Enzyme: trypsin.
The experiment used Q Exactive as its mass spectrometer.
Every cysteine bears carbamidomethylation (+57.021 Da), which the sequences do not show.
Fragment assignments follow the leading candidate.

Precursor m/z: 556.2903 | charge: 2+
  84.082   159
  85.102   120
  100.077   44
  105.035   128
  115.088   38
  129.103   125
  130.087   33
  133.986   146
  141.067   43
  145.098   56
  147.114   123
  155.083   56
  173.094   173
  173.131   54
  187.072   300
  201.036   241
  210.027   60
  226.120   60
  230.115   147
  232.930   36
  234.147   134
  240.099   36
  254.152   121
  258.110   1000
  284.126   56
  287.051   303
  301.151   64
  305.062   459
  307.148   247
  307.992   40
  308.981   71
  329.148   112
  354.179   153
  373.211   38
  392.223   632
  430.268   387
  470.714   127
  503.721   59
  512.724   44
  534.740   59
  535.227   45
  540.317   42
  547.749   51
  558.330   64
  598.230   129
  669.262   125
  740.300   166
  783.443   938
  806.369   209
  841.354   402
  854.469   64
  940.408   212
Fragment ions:
immonium K-NH3	84.082
y1-H2O	129.103
y1-NH3	130.087
y1	147.114
b2	187.072
internal PQ	226.120
a3	230.115
y2	234.147
b3-H2O	240.099
b3	258.110
a4	301.151
b4	329.148
internal PQQ	354.179
y7++	392.223
y4	430.268
y5-H2O	540.317
y5	558.330
y7	783.443
y8	854.469
Peptide call: ADAAPQQPVSK
Estimated confidence: 99%
Mods: none | Molecular formula: C47H78N14O17 | Monoisotopic mass: 1110.5669 Da | Explained intensity: 52% | Observed mass: 1110.566 Da